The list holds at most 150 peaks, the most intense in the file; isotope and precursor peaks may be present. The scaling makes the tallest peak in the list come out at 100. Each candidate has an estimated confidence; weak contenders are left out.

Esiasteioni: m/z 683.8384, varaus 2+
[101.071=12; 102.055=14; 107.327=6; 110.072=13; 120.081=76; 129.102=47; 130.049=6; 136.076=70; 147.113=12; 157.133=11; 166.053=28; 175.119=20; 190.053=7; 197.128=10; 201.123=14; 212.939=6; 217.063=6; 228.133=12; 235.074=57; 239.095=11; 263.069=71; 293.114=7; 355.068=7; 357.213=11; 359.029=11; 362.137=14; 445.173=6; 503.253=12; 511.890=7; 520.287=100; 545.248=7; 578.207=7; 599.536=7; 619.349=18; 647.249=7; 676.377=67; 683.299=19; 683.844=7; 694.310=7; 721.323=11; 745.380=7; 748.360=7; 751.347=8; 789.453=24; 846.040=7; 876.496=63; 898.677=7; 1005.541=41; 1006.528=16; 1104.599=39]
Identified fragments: 175.119 (y(1) +R), 520.287 (y(4) +PTF), 619.349 (y(5) +V), 676.377 (y(6) +G), 789.453 (y(7) +L), 876.496 (y(8) +S), 1005.541 (y(9) +E), 1104.599 (y(10) +V), 263.069 (b(2) +N(deam)M(ox)), 362.137 (b(3) +V), 578.207 (b(5) +ES), 503.253 (y(4)-NH3), 235.074 (a(2)), 197.128 (internal-VP), 201.123 (internal-SL), 357.213 (internal-SLGV), 102.055 (E immonium), 120.081 (F immonium)
Possible peptides:
#1 N(deam)M(ox)VESLGVPTFR: 99%
Theoretical neutral mass: 1365.6599 Da
Error: +1.8 ppm
Intensity explained: 62%
Stretches of unproven order: N1-M2, P9-F11

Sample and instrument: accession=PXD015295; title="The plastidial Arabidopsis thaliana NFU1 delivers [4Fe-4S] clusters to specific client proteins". Biological source: Arabidopsis thaliana. The sample: material: seedlings; time: 14 days; extract: anti-GFP co-immunoprecipitate. Digestion protease: trypsin. Mass spectrometer used: Q Exactive. These are deconvoluted peaks, so an ion of higher charge, the precursor included, can appear at its 1+ m/z.